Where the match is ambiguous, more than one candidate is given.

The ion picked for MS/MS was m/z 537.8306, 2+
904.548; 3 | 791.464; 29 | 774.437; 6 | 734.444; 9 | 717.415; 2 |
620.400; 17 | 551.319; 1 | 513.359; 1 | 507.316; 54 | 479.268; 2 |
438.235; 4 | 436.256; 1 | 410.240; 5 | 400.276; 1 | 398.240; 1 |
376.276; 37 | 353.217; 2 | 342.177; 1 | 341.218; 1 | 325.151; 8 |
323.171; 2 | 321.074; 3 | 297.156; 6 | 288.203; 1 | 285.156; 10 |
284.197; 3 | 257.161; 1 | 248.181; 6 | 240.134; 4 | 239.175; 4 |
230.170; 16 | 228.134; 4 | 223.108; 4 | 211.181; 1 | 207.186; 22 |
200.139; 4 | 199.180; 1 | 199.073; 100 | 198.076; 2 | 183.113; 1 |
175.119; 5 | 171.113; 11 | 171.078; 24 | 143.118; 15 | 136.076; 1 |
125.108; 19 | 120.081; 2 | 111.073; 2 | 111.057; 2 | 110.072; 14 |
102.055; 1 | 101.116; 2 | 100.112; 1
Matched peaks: y1 at 376.276, y2 at 507.316, y3 at 620.400, y4 at 734.444, y5 at 791.464, y6 at 904.548, b2 at 171.113, b3 at 284.197, b4 at 341.218, y4-NH3 at 717.415, y5-NH3 at 774.437, b5-NH3 at 438.235, b6-NH3 at 551.319, a2 at 143.118, int NL-CO at 200.139, int NL at 228.134, int IGN at 285.156, int LIGN at 398.240, whole tag at 230.170
Assignment: GLIGNLMK[+229.1629]
Match confidence: firm, 99%
Mods: a TMT 6/10/11-plex tag on K8; Chemical formula: C45[13C]4H88N11[15N]O12S; Monoisotopic mass: 1073.6470 Da; Mass error: -0.3 ppm; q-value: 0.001; From protein: DegV domain-containing protein SAV1425 (SAV1425, P67370); Location: 176-183; Measured neutral mass: 1073.647 Da; Stretches of unproven order: G1-L2

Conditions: The sample was taken from Staphylococcus aureus. Recorded for this sample: tmt mix: ticagrelor doses and temperatures (2D thermal proteome profiling). Proteins were subjected to digestion with trypsin. The mass spectrometer used for acquisition was Q Exactive.